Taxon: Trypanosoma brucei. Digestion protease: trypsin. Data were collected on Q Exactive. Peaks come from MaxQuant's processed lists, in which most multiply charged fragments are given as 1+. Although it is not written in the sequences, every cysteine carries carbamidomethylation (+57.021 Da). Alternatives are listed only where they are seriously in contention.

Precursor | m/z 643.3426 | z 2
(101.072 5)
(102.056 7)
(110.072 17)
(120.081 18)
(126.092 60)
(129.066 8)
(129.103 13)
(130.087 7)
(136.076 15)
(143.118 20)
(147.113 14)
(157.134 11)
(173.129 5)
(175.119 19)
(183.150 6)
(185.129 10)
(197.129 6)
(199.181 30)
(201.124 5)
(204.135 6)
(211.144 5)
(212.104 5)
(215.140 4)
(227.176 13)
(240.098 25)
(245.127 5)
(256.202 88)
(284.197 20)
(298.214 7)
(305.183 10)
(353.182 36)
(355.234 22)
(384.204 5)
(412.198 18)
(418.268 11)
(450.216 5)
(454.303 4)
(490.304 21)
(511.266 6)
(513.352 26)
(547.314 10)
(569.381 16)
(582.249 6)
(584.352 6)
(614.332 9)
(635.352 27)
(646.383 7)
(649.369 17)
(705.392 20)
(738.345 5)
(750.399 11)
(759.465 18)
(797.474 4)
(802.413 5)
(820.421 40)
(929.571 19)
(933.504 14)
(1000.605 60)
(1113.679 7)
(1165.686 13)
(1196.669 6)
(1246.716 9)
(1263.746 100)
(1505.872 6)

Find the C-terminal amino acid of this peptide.
Lysine (K).

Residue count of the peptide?
Residues: 11.

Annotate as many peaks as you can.
y1 (147.11), y4 (490.30), y6 (705.39), y7 (820.42), y8 (933.50), b2 (240.10), b3 (353.18), y1-H2O (129.10), y1-NH3 (130.09), y7-H2O (802.41), a2 (212.10), imm Q (101.07), imm F (120.08)

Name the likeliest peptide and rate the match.
[Gln->pyro-Glu]-QQLLDTNPFVK (secure, 99%)

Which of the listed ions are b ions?
b2 and b3.

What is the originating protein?
Uncharacterized protein (Tb03.1J15.600, Q57XW3), residues 121 to 131.